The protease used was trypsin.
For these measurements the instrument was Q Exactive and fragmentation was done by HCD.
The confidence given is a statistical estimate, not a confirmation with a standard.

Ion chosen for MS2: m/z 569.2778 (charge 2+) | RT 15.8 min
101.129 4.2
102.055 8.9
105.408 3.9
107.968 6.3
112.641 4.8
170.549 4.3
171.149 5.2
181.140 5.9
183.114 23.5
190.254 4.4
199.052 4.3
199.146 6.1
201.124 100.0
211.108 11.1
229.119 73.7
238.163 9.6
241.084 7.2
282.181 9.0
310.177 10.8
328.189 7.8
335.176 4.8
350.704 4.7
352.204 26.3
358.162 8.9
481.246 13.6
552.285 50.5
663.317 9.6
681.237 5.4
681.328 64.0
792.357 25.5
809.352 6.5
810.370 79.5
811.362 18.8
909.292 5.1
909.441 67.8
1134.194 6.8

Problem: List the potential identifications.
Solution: EVVEEAENGR[Label:13C(6)] [confident]

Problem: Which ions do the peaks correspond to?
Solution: 181.140 is y1 +R[Label:13C(6)], 238.163 is y2 +G, 352.204 is y3 +N, 481.246 is y4 +E, 552.285 is y5 +A, 681.328 is y6 +E, 810.370 is y7 +E, 909.441 is y8 +V, 229.119 is b2 +EV, 328.189 is b3 +V, 335.176 is y3-NH3, 663.317 is y6-H2O, 792.357 is y7-H2O, 211.108 is b2-H2O, 310.177 is b3-H2O, 102.055 is a1, 201.124 is a2, 171.149 is int. VV-CO, 199.146 is int. VV, 358.162 is int. VEE

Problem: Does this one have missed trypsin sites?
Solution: Count: 0.

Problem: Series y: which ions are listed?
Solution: y1, y2, y3, y4, y5, y6, y7 and y8.

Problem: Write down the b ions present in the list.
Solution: b2 and b3.

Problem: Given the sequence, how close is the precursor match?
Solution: m/z calculated: 569.2775. Resulting error: +0.5 ppm.